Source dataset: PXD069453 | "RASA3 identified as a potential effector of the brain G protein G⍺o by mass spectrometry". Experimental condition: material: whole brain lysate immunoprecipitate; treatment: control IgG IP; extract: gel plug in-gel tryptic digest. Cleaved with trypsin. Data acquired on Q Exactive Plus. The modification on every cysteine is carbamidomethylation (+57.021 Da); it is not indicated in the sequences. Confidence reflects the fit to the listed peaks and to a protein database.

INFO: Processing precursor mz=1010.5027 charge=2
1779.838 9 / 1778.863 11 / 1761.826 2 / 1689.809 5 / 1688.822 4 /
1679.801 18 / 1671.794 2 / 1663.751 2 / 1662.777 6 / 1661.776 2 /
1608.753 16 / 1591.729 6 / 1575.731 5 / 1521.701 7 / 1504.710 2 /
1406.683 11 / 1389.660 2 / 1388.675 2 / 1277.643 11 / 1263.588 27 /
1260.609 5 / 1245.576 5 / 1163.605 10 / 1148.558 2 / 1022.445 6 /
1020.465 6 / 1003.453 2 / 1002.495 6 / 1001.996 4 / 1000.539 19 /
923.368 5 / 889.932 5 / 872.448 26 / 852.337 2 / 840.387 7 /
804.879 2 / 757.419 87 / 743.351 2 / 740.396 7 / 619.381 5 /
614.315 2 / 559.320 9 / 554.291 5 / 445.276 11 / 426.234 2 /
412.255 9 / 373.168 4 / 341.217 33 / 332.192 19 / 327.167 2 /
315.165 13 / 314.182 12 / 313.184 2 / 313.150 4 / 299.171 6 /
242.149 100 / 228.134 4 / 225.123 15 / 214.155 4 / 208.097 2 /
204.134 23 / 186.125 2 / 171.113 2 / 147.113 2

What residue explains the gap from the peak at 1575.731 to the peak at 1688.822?
Peak-to-peak difference 113.091; matches leucine or isoleucine (L/I), residue mass 113.084.

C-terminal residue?
That is lysine (K).

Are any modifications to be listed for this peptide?
No, none.

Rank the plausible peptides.
* LQVASDENYKDPTNLQGK [0.99]

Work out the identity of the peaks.
147.11 y1, 204.13 y2, 332.19 y3, 445.28 y4, 559.32 y5, 757.42 y7, 872.45 y8, 1000.54 y9, 1163.61 y10, 1277.64 y11, 1406.68 y12, 1521.70 y13, 1608.75 y14, 804.88 y14²⁺, 1679.80 y15, 840.39 y15²⁺, 1778.86 y16, 889.93 y16²⁺, 242.15 b2, 341.22 b3, 412.26 b4, 614.32 b6, 743.35 b7, 1020.47 b9, 1148.56 b10, 1263.59 b11, 1575.73 b14, 1688.82 b15, 186.13 y2-H2O, 314.18 y3-H2O, 315.17 y3-NH3, 740.40 y7-NH3, 1260.61 y11-NH3, 1388.68 y12-H2O, 1389.66 y12-NH3, 1591.73 y14-NH3, 1661.78 y15-H2O, 1662.78 y15-NH3, 1761.83 y16-NH3, 225.12 b2-NH3, 1245.58 b11-H2O, 1671.79 b15-NH3, 214.16 a2, 1002.00 prec-NH3²⁺, 171.11 internal-VA, 228.13 internal-QV, 299.17 internal-QVA, 313.15 internal-PTN, 373.17 internal-VASD, 426.23 internal-PTNL, 554.29 internal-PTNLQ, 1002.50 prec-NH3²⁺ iso1

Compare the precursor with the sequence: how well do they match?
The calculated m/z comes out at 1010.5027, for an error of 0.0 ppm.

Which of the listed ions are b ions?
b2, b3, b4, b6, b7, b9, b10, b11, b14 and b15.

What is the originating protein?
Spectrin alpha chain, non-erythrocytic 1 (Sptan1, P16546), residues 64 to 81.